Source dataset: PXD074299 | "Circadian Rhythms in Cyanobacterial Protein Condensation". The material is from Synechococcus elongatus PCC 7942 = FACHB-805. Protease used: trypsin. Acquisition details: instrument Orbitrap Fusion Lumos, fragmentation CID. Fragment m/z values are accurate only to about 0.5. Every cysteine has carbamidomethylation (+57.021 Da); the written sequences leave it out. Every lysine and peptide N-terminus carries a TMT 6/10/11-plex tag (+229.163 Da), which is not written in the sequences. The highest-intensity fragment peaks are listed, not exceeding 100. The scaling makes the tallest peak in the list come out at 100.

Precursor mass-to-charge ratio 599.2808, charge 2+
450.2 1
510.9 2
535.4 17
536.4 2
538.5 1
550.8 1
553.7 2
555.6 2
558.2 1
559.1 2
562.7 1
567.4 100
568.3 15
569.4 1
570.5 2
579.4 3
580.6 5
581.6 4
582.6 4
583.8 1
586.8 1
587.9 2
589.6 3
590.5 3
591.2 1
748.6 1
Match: M(ox)NQEM(ox)QR [90%]
Elemental formula: C43[13C]4H81N14[15N]O17S2 | Calculated monoisotopic mass: 1196.5481 Da | Intensity explained: 4% | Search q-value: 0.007 | Protein: Ferredoxin--NADP reductase (Synpcc7942_0978, Q31PL1) | Protein positions: 54-60 | Precursor neutral mass: 1196.547 Da
Matched peaks: 579.4 = y4; 590.5 = p-H2O^2